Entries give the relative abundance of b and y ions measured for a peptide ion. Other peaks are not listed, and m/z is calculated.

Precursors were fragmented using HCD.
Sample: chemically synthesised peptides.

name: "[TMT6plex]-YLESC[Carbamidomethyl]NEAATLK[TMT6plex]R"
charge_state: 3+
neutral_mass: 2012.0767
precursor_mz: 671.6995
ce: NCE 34
msms:
- [175.12, 47, "y1"]
- [266.69, 3, "y2++"]
- [323.23, 7, "y3++"]
- [373.76, 6, "y4++"]
- [393.23, 54, "b1"]
- [409.28, 11, "y5++"]
- [444.80, 100, "y6++"]
- [506.32, 35, "b2"]
- [509.32, 8, "y7++"]
- [532.38, 5, "y2"]
- [566.34, 9, "y8++"]
- [635.36, 64, "b3"]
- [645.46, 4, "y3"]
- [646.35, 9, "y9++"]
- [689.87, 70, "y10++"]
- [722.39, 30, "b4"]
- [746.51, 11, "y4"]
- [754.39, 34, "y11++"]
- [810.93, 59, "y12++"]
- [817.55, 16, "y5"]
- [882.42, 21, "b5"]
- [888.58, 16, "y6"]
- [919.99, 42, "b12++"]
- [996.47, 13, "b6"]
- [1017.63, 6, "y7"]
- [1125.51, 16, "b7"]
- [1131.67, 4, "y8"]
- [1196.55, 6, "b8"]
- [1267.58, 3, "b9"]
- [1378.73, 3, "y10"]

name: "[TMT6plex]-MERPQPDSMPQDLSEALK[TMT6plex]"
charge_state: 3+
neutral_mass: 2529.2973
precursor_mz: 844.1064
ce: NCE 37
msms:
- [323.68, 4, "b3++"]
- [361.21, 6, "b1"]
- [372.21, 1, "b4++"]
- [376.28, 76, "y1"]
- [436.24, 7, "b5++"]
- [484.76, 2, "b6++"]
- [489.36, 38, "y2"]
- [490.25, 7, "b2"]
- [542.28, 97, "b7++"]
- [560.40, 46, "y3"]
- [585.79, 31, "b8++"]
- [615.35, 9, "y9++"]
- [646.35, 8, "b3"]
- [651.31, 27, "b9++"]
- [689.44, 27, "y4"]
- [699.84, 9, "b10++"]
- [743.41, 1, "b4"]
- [763.87, 16, "b11++"]
- [776.47, 55, "y5"]
- [821.38, 100, "b12++"]
- [830.43, 2, "y13++"]
- [871.47, 6, "b5"]
- [877.92, 12, "b13++"]
- [889.56, 32, "y6"]
- [921.44, 9, "b14++"]
- [985.96, 12, "b15++"]
- [1004.58, 22, "y7"]
- [1021.03, 2, "y16++"]
- [1021.48, 10, "b16++"]
- [1078.02, 2, "b17++"]
- [1083.55, 20, "b7"]
- [1085.55, 4, "y17++"]
- [1132.64, 7, "y8"]
- [1170.58, 10, "b8"]
- [1229.69, 18, "y9"]
- [1301.62, 18, "b9"]
- [1447.77, 7, "y11"]
- [1526.73, 1, "b11"]
- [1641.76, 4, "b12"]

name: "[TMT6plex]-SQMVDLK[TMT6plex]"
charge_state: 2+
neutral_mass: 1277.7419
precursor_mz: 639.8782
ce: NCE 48
msms:
- [317.20, 76, "b1"]
- [376.28, 53, "y1"]
- [445.26, 100, "b2"]
- [489.36, 65, "y2"]
- [576.30, 52, "b3"]
- [604.39, 15, "y3"]
- [675.37, 13, "b4"]
- [703.46, 6, "y4"]
- [790.40, 45, "b5"]
- [834.50, 4, "y5"]
- [903.48, 2, "b6"]

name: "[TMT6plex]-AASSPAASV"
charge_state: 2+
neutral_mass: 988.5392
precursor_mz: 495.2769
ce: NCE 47
msms:
- [118.09, 19, "y1"]
- [205.12, 24, "y2"]
- [301.21, 23, "b1"]
- [372.24, 28, "b2"]
- [459.28, 43, "b3"]
- [546.31, 100, "b4"]
- [643.36, 3, "b5"]
- [714.40, 16, "b6"]

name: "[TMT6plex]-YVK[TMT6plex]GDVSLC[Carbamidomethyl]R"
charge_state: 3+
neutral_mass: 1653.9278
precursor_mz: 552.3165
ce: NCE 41
msms:
- [175.12, 56, "y1"]
- [335.15, 9, "y2"]
- [393.23, 30, "b1"]
- [425.28, 4, "b3++"]
- [448.23, 3, "y3"]
- [453.79, 7, "b4++"]
- [492.30, 13, "b2"]
- [511.31, 100, "b5++"]
- [535.27, 11, "y4"]
- [560.84, 24, "b6++"]
- [582.32, 10, "y8++"]
- [604.36, 32, "b7++"]
- [631.86, 13, "y9++"]
- [634.33, 63, "y5"]
- [660.90, 8, "b8++"]
- [740.92, 8, "b9++"]
- [806.38, 19, "y7"]

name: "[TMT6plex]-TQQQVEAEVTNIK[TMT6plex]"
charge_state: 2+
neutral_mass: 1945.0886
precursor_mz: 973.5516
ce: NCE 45
msms:
- [331.22, 86, "b1"]
- [376.28, 75, "y1"]
- [459.28, 88, "b2"]
- [489.36, 23, "y2"]
- [587.34, 81, "b3"]
- [603.40, 15, "y3"]
- [704.45, 13, "y4"]
- [715.39, 100, "b4"]
- [803.52, 5, "y5"]
- [814.46, 33, "b5"]
- [943.50, 46, "b6"]
- [1003.60, 2, "y7"]
- [1014.54, 16, "b7"]
- [1143.58, 14, "b8"]
- [1242.65, 2, "b9"]

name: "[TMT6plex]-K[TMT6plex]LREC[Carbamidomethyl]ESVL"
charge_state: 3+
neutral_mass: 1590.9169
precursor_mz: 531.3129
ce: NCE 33
msms:
- [132.10, 36, "y1"]
- [231.17, 8, "y2"]
- [294.22, 2, "b1++"]
- [428.81, 2, "b3++"]
- [493.33, 2, "b4++"]
- [637.87, 21, "b6++"]
- [681.38, 100, "b7++"]
- [730.92, 54, "b8++"]

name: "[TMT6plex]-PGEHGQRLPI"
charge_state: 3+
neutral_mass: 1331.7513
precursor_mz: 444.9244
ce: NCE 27
msms:
- [132.10, 10, "y1"]
- [229.15, 40, "y2"]
- [325.68, 60, "b4++"]
- [354.19, 20, "b5++"]
- [384.24, 10, "b2"]
- [410.74, 40, "y7++"]
- [496.27, 40, "b7++"]
- [513.29, 90, "b3"]
- [552.81, 40, "b8++"]
- [626.40, 20, "y5"]
- [683.42, 100, "y6"]

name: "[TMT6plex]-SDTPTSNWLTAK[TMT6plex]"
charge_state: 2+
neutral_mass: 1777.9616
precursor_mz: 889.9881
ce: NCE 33
msms:
- [317.20, 21, "b1"]
- [376.28, 94, "y1"]
- [432.23, 100, "b2"]
- [447.31, 31, "y2"]
- [533.28, 47, "b3"]
- [548.36, 50, "y3"]
- [661.44, 35, "y4"]
- [731.38, 11, "b5"]
- [818.41, 17, "b6"]
- [847.52, 54, "y5"]
- [932.45, 18, "b7"]
- [961.57, 10, "y6"]
- [1118.53, 17, "b8"]
- [1231.62, 10, "b9"]
- [1246.70, 24, "y9"]
- [1347.75, 12, "y10"]